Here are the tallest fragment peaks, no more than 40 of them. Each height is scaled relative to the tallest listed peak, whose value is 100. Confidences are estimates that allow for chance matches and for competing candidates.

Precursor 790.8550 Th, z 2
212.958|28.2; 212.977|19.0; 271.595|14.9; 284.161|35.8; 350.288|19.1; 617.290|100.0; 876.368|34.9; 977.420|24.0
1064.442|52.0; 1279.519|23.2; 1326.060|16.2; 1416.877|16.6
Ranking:
- STISQSTSGDPETDR (confidence 90%)
PTMs: none; Chemical formula: C61H101N19O30; Share of listed intensity explained: 70%; Bonds covered: 5 of 14; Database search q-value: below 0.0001; Source protein: Eukaryotic translation initiation factor 2A (EIF2A, A0AAA9SB04); Residues: 521-535; Measured neutral mass: 1579.695 Da; Residues the ladder does not order: S1-I3, S4-Q5, S8-D10, P11-R15
Peak assignments:
284.161,b3-H2O
617.290,y5
876.368,y8
977.420,y9
1064.442,y10
1279.519,y12

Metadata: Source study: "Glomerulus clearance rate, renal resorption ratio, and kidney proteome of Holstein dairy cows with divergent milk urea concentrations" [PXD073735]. The sample analysed here came from Bos taurus. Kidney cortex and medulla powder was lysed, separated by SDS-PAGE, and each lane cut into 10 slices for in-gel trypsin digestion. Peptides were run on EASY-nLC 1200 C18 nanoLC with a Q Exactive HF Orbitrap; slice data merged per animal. Experimental condition: strain: German Holstein; material: kidney cortex and medulla; medium: total mixed ration, 15% crude protein. The peptides come from proteins digested with trypsin. Instrument used: Q Exactive HF.